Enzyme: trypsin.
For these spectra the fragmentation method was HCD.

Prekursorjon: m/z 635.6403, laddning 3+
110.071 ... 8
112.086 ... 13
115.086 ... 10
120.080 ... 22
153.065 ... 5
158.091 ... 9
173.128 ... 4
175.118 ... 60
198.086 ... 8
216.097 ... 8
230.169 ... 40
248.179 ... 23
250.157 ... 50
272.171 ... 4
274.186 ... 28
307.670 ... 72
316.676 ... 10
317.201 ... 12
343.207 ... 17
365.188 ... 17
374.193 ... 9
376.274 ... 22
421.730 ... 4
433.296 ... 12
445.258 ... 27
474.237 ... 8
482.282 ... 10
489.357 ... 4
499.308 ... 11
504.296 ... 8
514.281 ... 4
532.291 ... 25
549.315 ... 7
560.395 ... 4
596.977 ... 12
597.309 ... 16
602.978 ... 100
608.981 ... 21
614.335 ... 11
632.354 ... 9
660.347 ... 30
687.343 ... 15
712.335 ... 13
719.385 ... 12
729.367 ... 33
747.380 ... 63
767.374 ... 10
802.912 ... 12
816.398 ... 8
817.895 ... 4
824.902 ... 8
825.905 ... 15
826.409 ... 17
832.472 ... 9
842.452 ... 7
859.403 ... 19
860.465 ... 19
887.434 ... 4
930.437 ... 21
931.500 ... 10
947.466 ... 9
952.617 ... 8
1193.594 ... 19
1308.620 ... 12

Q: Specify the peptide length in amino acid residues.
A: Residue count: 14.

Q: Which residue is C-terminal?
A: It is arginine (R).

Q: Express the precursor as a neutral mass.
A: 1903.899 Da [(m/z − 1.00728) × 3].

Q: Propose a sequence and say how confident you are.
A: (+229.16)-SQSQSLAFDDRS(+79.97)VR
Posterior probability: 99%
Could also be: -

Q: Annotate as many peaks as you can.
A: 175.118 = y1 +R; 274.186 = y2 +V; 317.201 = b1 +(+229.16)-S; 445.258 = b2 +Q; 532.291 = b3 +S; 660.347 = b4 +Q; 747.380 = b5 +S; 860.465 = b6 +L; 931.500 = b7 +A; 1193.594 = b9 +FD; 1308.620 = b10 +D; 158.091 = y1-NH3; 343.207 = y3-H3PO4; 499.308 = y4-H3PO4; 250.157 = y4-H3PO4^2+; 614.335 = y5-H3PO4; 307.670 = y5-H3PO4^2+; 365.188 = y6-H3PO4^2+; 947.466 = y8-H3PO4; 474.237 = y8-H3PO4^2+; 514.281 = b3-H2O; 729.367 = b5-H2O; 842.452 = b6-H2O; 767.374 = b12-H3PO4^2+; 504.296 = a3; 632.354 = a4; 719.385 = a5; 832.472 = a6; 602.978 = prec-H3PO4^3+; 198.086 = int(QS-H2O); 216.097 = int(QS); 112.086 = immonium R-NH3; 120.080 = immonium F; 230.169 = tag ion

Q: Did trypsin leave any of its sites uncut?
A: The sequence shows 1: after R11.